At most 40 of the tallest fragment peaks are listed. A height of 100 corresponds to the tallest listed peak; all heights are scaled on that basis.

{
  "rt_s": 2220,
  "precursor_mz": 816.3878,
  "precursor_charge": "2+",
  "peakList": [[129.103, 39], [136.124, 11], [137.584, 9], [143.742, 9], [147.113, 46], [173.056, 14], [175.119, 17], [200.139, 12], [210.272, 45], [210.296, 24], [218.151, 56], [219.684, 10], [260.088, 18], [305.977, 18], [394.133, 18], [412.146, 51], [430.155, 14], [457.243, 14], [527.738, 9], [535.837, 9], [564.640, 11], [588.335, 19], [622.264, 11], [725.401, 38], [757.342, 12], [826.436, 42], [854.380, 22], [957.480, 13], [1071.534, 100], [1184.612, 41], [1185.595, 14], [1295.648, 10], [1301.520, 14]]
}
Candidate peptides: {"N(deam)GSSTINMTHEQIAK": "98%"}
Modified residues: deamidation on N1; Calculated monoisotopic mass: 1630.7621 Da; Precursor error: -0.6 ppm; Protein: Transcriptional regulator, Crp family (CD630_06290, Q189H6); Observed mass: 1630.761 Da; Order not shown by the fragments: N1-G2, S4-T5, E11-Q12
Assignments: 129.10 y1-H2O; 147.11 y1; 173.06 b2; 200.14 y2-H2O; 218.15 y2; 260.09 b3; 430.16 b5-H2O; 588.34 y5; 725.40 y6; 826.44 y7; 957.48 y8; 1071.53 y9; 1184.61 y10; 1301.52 b12

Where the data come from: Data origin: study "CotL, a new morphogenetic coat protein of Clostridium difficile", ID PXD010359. Source organism: Clostridioides difficile 630. Conditions of this sample: strain: 630; material: spores; extract: total spore proteins, urea 8 M. The peptides result from digestion with trypsin. The fragmentation method was HCD, and the measurements were made on Q Exactive HF.